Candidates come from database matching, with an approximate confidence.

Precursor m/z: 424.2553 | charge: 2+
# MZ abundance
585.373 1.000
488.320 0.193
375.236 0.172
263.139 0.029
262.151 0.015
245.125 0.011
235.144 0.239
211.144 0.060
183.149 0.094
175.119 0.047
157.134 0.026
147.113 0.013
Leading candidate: VYPLISR
Confidence: 99%
Mods: none | Molecular formula: C40H66N10O10 | Calculated mass: 846.4963 Da | Precursor mass error: -0.3 ppm | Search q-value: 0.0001 | Neutral mass: 846.496 Da
Matched peaks: y1 +R (175.119); y2 +S (262.151); y3 +I (375.236); y4 +L (488.320); y5 +P (585.373); b2 +VY (263.139); a2 (235.144); internal PL-CO (183.149); internal PL (211.144)

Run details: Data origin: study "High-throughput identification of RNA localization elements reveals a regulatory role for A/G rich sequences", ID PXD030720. The material is from Mus musculus. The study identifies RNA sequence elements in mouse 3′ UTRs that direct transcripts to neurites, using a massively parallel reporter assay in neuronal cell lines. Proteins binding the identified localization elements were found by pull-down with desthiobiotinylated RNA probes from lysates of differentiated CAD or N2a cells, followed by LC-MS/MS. The proteins underwent trypsin digestion. The instrument in this experiment was Q Exactive HF. Note that fragments of known charge are reported as if singly charged.